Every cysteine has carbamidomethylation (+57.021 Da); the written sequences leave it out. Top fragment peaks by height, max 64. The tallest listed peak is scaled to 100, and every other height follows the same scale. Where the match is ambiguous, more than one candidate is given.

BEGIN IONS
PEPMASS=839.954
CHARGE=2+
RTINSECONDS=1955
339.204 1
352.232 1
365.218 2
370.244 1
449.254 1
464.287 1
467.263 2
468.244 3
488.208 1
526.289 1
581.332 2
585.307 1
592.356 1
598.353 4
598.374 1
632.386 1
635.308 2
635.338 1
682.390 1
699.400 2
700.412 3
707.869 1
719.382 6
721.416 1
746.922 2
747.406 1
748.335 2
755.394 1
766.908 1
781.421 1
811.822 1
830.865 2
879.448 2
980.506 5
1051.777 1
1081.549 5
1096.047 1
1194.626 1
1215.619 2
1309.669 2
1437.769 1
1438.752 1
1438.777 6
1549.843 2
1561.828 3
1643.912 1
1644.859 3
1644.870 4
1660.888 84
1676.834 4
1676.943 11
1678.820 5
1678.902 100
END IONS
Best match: QLKDLTTTEGQVFAK
Confidence in the match: 99%
Calculated monoisotopic mass: 1677.8938 Da
Intensity explained: 49%
Backbone bonds with an ion: 10 of 14
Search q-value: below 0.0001
Observed mass: 1677.893 Da
Assignments: 352.232 -> b3-H2O | 365.218 -> y3 | 370.244 -> b3 | 464.287 -> y4 | 467.263 -> b4-H2O | 468.244 -> b4-NH3 | 581.332 -> b5-NH3 | 592.356 -> y5 | 598.353 -> b5 | 682.390 -> b6-NH3 | 699.400 -> b6 | 719.382 -> y13^2+ | 766.908 -> b14^2+ | 879.448 -> y8 | 980.506 -> y9 | 1081.549 -> y10 | 1194.626 -> y11 | 1215.619 -> b11 | 1309.669 -> y12 | 1437.769 -> y13 | 1678.902 -> precursor

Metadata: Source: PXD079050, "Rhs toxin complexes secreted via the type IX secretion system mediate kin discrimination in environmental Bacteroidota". Organism: Chryseobacterium nematophagum. Recorded for this sample: material: culture supernatant (secreted proteins); genotype: wild type; time: overnight culture; extract: TCA precipitation. Enzyme used for proteolysis: trypsin. Data were collected on timsTOF HT.